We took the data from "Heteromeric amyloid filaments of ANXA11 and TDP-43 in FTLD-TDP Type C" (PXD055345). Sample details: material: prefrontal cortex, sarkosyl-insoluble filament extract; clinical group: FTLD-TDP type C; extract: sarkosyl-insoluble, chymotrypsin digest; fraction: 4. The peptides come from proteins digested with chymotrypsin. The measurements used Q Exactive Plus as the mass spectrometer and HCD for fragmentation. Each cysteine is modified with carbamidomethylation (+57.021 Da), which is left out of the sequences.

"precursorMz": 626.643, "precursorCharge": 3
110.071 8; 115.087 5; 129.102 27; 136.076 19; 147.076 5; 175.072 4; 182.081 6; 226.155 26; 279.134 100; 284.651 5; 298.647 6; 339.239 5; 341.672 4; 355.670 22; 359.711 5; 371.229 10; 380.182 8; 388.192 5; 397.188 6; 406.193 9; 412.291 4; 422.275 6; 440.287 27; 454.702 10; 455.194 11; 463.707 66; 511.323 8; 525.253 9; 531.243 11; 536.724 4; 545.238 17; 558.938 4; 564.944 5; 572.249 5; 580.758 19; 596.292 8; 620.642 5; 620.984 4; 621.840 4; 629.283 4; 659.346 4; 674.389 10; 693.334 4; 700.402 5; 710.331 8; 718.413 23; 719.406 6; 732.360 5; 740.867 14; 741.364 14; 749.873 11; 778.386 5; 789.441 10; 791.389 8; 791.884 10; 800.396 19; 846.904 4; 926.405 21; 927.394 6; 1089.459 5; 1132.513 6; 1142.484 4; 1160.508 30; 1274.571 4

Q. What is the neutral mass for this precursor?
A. Evaluating 3 × (m/z − 1.00728) gives 1876.907 Da.

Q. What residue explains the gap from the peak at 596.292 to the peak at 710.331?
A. Spacing 114.039 -> asparagine (N), residue mass 114.043.

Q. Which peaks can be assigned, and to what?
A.
- y1, 182.081
- y2, 279.134
- y3, 380.182
- y6, 718.413
- y6++, 359.711
- y7, 789.441
- b2, 175.072
- b4, 388.192
- b5, 525.253
- b6, 596.292
- b6++, 298.647
- b7, 710.331
- b7++, 355.670
- b8++, 406.193
- b9, 926.405
- b9++, 463.707
- b10, 1089.459
- b10++, 545.238
- b11, 1160.508
- b11++, 580.758
- b12++, 629.283
- b13++, 693.334
- b14++, 749.873
- b15++, 800.396
- y6-H2O, 700.402
- b8-H2O++, 397.188
- b9-H2O++, 454.702
- b9-NH3++, 455.194
- b10-NH3++, 536.724
- b11-NH3++, 572.249
- b14-H2O++, 740.867
- b14-NH3++, 741.364
- b15-H2O++, 791.389
- b15-NH3++, 791.884
- a2, 147.076
- a11, 1132.513
- precursor-H2O+++, 620.642
- int PK, 226.155
- int PKL, 339.239
- int PKLT, 440.287
- imm. H, 110.071
- imm. Y, 136.076

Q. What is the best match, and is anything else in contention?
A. SSGRHANTDYAPKLTPY
Probability correct: 99%

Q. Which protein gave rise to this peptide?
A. S phase cyclin A-associated protein in the endoplasmic reticulum (SCAPER, Q9BY12), residues 772 to 788.

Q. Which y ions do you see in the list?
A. y1, y2, y3, y6 and y7.

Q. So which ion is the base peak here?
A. Peak at m/z 279.134, assigned y2: the last 2 residues (PY), charge 1+.

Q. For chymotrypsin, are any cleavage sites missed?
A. 2 (after Y10 and L14).